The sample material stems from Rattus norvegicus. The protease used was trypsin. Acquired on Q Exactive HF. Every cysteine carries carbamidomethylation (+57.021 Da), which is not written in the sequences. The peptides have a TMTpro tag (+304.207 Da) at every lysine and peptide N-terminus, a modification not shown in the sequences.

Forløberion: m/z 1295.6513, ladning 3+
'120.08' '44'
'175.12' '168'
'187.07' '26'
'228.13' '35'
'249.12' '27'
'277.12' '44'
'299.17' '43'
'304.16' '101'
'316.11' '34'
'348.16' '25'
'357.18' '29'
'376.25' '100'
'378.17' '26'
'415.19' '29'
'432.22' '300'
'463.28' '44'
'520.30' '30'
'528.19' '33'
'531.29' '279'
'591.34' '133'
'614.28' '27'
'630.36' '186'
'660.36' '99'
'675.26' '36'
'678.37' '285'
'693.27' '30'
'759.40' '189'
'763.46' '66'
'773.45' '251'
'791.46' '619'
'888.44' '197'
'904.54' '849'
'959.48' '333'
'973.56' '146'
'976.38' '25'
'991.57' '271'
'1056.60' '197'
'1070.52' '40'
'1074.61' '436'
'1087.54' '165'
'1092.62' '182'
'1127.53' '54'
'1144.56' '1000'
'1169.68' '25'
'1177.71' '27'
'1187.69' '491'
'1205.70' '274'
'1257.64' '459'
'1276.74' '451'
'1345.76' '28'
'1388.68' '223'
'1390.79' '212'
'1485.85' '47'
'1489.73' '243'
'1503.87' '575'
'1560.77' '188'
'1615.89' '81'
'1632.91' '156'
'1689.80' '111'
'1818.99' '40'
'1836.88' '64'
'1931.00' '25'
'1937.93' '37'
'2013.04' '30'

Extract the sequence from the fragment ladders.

Precursor m/z 1295.6513, charge 3+, neutral mass 3883.932 Da.

y series, C-terminal end first, starting from the mass of water plus a proton (19.018):
y1 175.12: +156.10 = R
y2 304.16: +129.04 = E
y3 432.22: +128.06 = Q
y4 531.29: +99.07 = V
y5 630.36: +99.07 = V
y6 759.40: +129.04 = E
y7 888.44: +129.04 = E
y8 959.48: +71.04 = A
y9 1087.54: +128.06 = Q
y10 1144.56: +57.02 = G
y11 1257.64: +113.08 = L/I
y12 1388.68: +131.04 = M
y13 1489.73: +101.05 = T
y14 1560.77: +71.04 = A
y15 1689.80: +129.03 = E
y16 1836.88: +147.08 = F
y17 1937.93: +101.05 = T
Delta (MH+ - last y): 1947.01 = an unassigned stretch

Series: b; read from: N-terminus; start: a proton (1.007):
b1 376.25: +375.24 = A with the terminal +304.21
b2 463.28: +87.03 = S
b3 520.30: +57.02 = G
b4 591.34: +71.04 = A
b5 678.37: +87.03 = S
b6 791.46: +113.09 = L/I
b7 904.54: +113.08 = L/I
b8 991.57: +87.03 = S
b9 1092.62: +101.05 = T
b10 1205.70: +113.08 = L/I
b11 1276.74: +71.04 = A
b12 1390.79: +114.05 = N
b13 1503.87: +113.08 = L/I
b14 1632.91: +129.04 = E
b? 1818.99: +186.08 = possibly W, or A + D, or E + G (order not shown)

Joining the ladders at b 1818.99 and y 1937.93: 129.03 = E

The steps fix ASGASLLSTLANLE<186.08>ETFEATMLGQAEEVVQER, where a mass stands for residues that they leave open. L stands for leucine or isoleucine, which have the same mass.

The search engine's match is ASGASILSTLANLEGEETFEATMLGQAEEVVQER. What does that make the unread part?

GE accounts for the 186.08 gap (calc. 186.064).
Whole peptide: calculated 3883.932 Da, measured 3883.932.

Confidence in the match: 0.99
Fragment annotation:
y10	1144.56
b7	904.54
b6	791.46
b13	1503.87
b10-18	1187.69
y11	1257.64
b11	1276.74
b9-18	1074.61
y8	959.48
y3	432.22
b5	678.37
y4	531.29
b10	1205.70
b8	991.57
b6-18	773.45
y13	1489.73
y12	1388.68
b12	1390.79
y7	888.44
y6	759.40
y14	1560.77
y5	630.36
b9	1092.62
y1	175.12
y9	1087.54
b14	1632.91
b8-18	973.56
b4	591.34
y15	1689.80
y2	304.16
b1	376.25
b5-18	660.36
b14-17	1615.89
a6	763.46
y16	1836.88
y10-17	1127.53
b13-18	1485.85
internal-FE	277.12
b2	463.28
imm F	120.08
internal-LAN	299.17
b16	1818.99
y9-17	1070.52
y17	1937.93
internal-NL	228.13
internal-EGE	316.11
b3	520.30
y3-17	415.19
internal-NLE	357.18
internal-TF	249.12
a10	1177.71
internal-EG	187.07
internal-ETF	378.17
b17-17	1931.00
internal-FEA	348.16